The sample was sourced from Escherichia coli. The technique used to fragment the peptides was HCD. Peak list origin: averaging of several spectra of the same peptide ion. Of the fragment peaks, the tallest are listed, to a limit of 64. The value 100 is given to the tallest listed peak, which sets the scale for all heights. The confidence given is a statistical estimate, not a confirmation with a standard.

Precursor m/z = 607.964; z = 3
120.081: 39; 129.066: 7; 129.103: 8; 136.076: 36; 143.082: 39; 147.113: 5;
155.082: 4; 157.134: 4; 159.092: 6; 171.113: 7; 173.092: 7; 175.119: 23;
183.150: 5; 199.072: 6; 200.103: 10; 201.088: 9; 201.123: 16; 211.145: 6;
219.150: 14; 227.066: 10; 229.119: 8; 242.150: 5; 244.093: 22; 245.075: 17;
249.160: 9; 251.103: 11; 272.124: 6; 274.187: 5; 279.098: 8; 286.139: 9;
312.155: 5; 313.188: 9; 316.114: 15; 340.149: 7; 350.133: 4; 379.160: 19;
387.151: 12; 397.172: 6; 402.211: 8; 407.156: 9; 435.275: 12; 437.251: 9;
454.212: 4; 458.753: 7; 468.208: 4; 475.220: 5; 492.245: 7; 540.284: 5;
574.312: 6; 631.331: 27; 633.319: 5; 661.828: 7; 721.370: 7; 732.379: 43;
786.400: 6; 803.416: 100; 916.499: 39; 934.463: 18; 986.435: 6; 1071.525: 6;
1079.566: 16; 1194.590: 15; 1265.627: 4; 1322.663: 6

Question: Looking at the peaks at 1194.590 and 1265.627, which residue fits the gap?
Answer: The spacing of 71.037 matches alanine (A), whose residue mass is 71.037.

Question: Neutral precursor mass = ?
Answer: 1820.870 Da, which is the difference m/z − 1.00728 multiplied by 3.

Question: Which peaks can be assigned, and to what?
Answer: 129.066 [GA internal] | 136.076 [immonium Y] | 143.082 [b2+] | 155.082 [AT-H2O internal] | 171.113 [LG internal] | 173.092 [AT internal] | 175.119 [y1+] | 201.088 [AE internal] | 201.123 [DL-CO internal] | 227.066 [ED-H2O internal] | 229.119 [DL internal] | 242.150 [LGA internal] | 244.093 [GAD internal] | 245.075 [ED internal] | 251.103 [DY-CO internal] | 272.124 [b3+] | 274.187 [y2+] | 279.098 [DY internal] | 286.139 [DLG internal] | 316.114 [AED internal] | 350.133 [ADY internal] | 387.151 [b4+] | 402.211 [y7++] | 407.156 [GADY internal] | 437.251 [y3+] | 458.753 [y8++] | 540.284 [y9++] | 574.312 [y4+] | 631.331 [y5+] | 633.319 [y11++] | 661.828 [y12++] | 732.379 [y6+] | 803.416 [y7+] | 916.499 [y8+] | 1079.566 [y9+] | 1194.590 [y10+] | 1265.627 [y11+]

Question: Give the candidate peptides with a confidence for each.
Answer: AAEDLGADYIATGHYVR (firm, 99%)

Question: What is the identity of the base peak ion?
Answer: The peak at m/z 803.416 belongs to y7+, i.e. the last 7 residues (ATGHYVR), charge 1+.

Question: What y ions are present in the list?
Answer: y1, y2, y3, y4, y5, y6, y7, y8, y9, y10, y11 and y12.